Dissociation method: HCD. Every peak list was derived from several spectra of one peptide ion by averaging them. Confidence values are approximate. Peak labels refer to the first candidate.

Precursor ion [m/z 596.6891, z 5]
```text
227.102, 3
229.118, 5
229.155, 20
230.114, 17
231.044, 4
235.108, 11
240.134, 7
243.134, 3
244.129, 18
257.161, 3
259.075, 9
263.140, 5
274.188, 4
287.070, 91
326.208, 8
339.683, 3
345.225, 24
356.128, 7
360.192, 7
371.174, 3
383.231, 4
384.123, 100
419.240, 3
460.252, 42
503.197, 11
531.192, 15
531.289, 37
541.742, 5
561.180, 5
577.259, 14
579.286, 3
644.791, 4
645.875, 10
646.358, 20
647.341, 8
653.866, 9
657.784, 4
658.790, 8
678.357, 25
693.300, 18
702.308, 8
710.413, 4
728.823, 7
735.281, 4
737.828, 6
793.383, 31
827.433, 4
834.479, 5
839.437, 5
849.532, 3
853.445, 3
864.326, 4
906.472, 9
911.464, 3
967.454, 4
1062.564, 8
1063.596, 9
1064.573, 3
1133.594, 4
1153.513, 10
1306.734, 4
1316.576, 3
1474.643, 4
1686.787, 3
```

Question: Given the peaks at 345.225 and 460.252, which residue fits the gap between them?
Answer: Gap: 115.027 | Match: aspartate (D) | Residue mass: 115.027

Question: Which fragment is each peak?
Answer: y2 +VR 274.188, y3 +A 345.225, y4 +D 460.252, y5 +A 531.289, y6 +F 678.357, y6++ 339.683, y7 +D 793.383, y8 +I 906.472, y10 +GV 1062.564, y11 +A 1133.594, b3 +APA 240.134, b4 +M 371.174, b10 967.454, b12 +GE 1153.513, b12++ 577.259, b13 +Y 1316.576, b13++ 658.790, b14++ +S 702.308, b15 +A 1474.643, b15++ 737.828, b17 +LV 1686.787, y2-NH3 257.161, b14-H2O++ 693.300, b15-H2O++ 728.823

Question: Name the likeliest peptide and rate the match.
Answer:
1) APAMMAGHSLGEYSALVC(cam)AGVIDFADAVR | 99%

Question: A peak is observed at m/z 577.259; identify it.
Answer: Ion: b12++. m/z: 577.259. Corresponds to the first 12 residues (APAMMAGHSLGE), charge 2+.

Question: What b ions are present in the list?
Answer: b3, b4, b10, b12, b13, b14, b15 and b17.